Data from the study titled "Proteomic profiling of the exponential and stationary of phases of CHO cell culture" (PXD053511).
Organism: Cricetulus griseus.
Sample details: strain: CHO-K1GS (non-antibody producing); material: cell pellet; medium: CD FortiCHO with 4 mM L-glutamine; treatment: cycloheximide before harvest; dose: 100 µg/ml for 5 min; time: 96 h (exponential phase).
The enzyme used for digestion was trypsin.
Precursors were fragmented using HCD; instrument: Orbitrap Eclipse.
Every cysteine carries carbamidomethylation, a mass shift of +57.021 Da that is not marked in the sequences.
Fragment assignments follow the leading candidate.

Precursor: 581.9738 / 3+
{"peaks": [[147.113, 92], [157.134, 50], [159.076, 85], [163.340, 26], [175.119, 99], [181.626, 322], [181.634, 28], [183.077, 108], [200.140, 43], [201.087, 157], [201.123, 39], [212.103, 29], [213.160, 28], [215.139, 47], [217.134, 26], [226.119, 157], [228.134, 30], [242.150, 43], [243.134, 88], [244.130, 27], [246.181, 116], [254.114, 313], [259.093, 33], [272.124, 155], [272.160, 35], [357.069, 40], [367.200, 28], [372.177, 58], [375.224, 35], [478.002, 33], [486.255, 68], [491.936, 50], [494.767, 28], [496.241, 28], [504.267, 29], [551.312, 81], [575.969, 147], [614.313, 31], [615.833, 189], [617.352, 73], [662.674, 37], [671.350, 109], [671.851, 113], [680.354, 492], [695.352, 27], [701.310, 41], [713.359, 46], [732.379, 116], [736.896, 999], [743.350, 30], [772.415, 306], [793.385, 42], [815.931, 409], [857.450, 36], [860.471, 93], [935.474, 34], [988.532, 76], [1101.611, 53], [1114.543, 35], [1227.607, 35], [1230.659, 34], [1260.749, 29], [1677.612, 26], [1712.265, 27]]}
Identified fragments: 147.11 y1, 159.08 int(SA), 183.08 b2-18, 201.09 b2, 215.14 int(LE-28), 242.15 int(LQ), 243.13 int(LE), 244.13 a3, 246.18 y2, 254.11 b3-18, 259.09 int(EE), 272.12 b3, 272.16 int(SAL), 367.20 b4-18, 372.18 int(LEE), 375.22 y3, 486.26 y4-18, 494.77 y8^2+, 496.24 b5-18, 504.27 y4, 551.31 y9^2+, 575.97 prec-18^3+, 615.83 y10^2+, 617.35 y5, 671.35 y11-18^2+, 671.85 y11-18^2+ 13C, 680.35 y11^2+, 732.38 y6, 736.90 y12^2+, 772.42 y13^2+, 815.93 y14^2+, 860.47 y7, 988.53 y8, 1101.61 y9, 1230.66 y10
Assignment: (ac)-ASALEELQKDLEEVK [99%]
PTMs: acetylation on the N-terminus; Calculated mass: 1742.8938 Da; Bonds covered: 14 of 14; Residues whose order the peaks leave open: none